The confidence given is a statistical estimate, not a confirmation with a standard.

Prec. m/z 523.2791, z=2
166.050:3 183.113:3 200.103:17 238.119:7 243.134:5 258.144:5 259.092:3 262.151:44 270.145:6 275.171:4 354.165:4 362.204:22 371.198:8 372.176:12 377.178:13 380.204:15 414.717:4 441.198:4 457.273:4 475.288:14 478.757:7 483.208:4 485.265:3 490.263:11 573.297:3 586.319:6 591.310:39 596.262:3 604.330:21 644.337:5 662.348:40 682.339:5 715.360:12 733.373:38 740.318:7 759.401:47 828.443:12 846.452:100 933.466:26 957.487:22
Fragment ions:
275.171  y_2 +QK
362.204  y_3 +S
475.288  y_4 +L
604.330  y_5 +E
733.373  y_6 +E
846.452  y_7 +L
200.103  b_2 +AQ
258.144  y_2-NH3
457.273  y_4-H2O
586.319  y_5-H2O
715.360  y_6-H2O
828.443  y_7-H2O
957.487  y_8-NH3
478.757  y_8-H2O++
243.134  int(LE)
259.092  int(EE)
354.165  int(LEE-H2O)
372.176  int(LEE)
Call: AQLEELSQK
Confidence in the match: 0.99
Calculated mass: 1044.5451 Da; Mass error: -1.4 ppm; Share of listed intensity explained: 51%; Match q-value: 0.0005; Protein: 3-dehydrosphinganine reductase (CHLRE_17g702750v5, A0A2K3CP34); Location: 52-60; Taxon: Chlamydomonas reinhardtii; Order not fixed by the main ion series: A1-Q2, Q8-K9

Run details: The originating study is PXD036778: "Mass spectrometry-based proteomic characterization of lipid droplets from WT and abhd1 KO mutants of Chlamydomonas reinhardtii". The biological source of the sample is Chlamydomonas reinhardtii. Conditions of this sample: material: isolated lipid droplets; treatment: nitrogen starvation; genotype: abhd1-1 knockout. The digestion used trypsin. The mass spectrometer used for acquisition was Q Exactive HF.